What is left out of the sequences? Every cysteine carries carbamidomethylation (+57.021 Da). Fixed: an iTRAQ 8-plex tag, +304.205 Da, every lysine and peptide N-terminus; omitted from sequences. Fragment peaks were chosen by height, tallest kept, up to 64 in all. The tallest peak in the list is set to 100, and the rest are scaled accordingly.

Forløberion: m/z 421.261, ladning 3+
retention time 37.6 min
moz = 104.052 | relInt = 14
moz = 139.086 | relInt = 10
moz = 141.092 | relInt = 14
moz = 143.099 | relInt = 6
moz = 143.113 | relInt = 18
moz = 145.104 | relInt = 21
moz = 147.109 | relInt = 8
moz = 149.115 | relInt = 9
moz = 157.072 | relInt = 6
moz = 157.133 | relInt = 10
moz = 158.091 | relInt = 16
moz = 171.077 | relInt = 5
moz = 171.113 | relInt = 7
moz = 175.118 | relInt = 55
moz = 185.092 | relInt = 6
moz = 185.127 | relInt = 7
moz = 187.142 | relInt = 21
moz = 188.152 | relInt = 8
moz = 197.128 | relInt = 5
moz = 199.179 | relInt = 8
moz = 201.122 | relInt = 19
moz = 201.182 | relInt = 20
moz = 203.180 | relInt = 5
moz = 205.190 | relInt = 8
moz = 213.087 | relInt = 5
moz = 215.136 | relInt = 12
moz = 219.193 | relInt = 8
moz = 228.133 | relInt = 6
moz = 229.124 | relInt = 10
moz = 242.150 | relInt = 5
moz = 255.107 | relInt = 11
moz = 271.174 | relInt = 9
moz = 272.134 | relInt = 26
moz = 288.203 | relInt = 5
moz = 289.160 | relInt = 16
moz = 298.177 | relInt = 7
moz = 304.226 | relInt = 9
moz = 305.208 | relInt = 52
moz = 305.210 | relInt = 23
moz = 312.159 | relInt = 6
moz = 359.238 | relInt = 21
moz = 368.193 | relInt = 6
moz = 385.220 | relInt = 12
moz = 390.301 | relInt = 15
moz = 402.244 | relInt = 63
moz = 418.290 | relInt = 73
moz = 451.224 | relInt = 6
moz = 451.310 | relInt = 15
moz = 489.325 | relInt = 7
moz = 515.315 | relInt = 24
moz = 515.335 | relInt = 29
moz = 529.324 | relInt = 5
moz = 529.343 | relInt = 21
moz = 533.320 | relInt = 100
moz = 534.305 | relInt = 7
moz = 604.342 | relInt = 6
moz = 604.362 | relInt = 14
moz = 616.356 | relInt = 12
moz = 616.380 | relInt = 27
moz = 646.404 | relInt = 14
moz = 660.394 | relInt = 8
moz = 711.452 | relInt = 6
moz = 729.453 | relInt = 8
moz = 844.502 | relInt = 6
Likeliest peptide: IDLTLLNR - 0.99
Mods: only the fixed ones | Intensity explained: 55% | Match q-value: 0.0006 | Organism: Felis catus
Peak labels:
533.320: b2
418.290: b1
402.244: y3
175.118: y1
515.335: y4
616.380: y5
272.134: y2-NH3
515.315: b2-H2O
305.210: tag ion
187.142: LT-CO internal
289.160: y2
158.091: y1-NH3
390.301: a1
646.404: b3
215.136: LT internal
385.220: y3-NH3
729.453: y6
228.133: LN internal
844.502: y7
711.452: y6-H2O
197.128: LT-H2O internal

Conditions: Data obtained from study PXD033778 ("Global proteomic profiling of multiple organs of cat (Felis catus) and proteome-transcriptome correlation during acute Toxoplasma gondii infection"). The sample comes from Felis catus. Sample details: time: 7 days post-infection. The peptides result from digestion with trypsin. MS instrument: TripleTOF 5600.